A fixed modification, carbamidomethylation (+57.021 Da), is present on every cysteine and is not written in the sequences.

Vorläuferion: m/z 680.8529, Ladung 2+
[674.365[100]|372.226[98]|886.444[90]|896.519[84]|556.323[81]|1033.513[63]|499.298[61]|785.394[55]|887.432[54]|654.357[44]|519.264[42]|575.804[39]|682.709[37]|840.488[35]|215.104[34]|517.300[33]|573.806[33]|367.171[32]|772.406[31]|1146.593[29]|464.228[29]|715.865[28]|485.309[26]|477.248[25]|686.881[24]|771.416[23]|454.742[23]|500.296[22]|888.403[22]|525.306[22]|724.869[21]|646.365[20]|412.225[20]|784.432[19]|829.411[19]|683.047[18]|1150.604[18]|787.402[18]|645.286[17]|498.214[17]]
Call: DVLFTMHQELK 99%
Error: +4.1 ppm
Backbone bonds with an ion: 6 of 10
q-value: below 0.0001
Measured neutral mass: 1359.691 Da
Order not fixed by the main ion series: D1-V2, Q8-K11
Interpreted peaks: [(517.300, "y4"), (654.357, "y5"), (785.394, "y6"), (886.444, "y7"), (1033.513, "y8"), (1146.593, "y9"), (573.806, "y9++"), (215.104, "b2"), (498.214, "internal-TMHQ")]

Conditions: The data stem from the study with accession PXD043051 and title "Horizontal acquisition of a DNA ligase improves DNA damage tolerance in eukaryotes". The sample was obtained from Adineta vaga. Soluble protein extraction by Dounce lysis, dialysis, FASP tryptic digestion, nanoUHPLC (C18 25 cm) on timsTOF Pro (Bruker) nanoLC-MS/MS. The sample was digested using trypsin. Instrument = timsTOF Pro.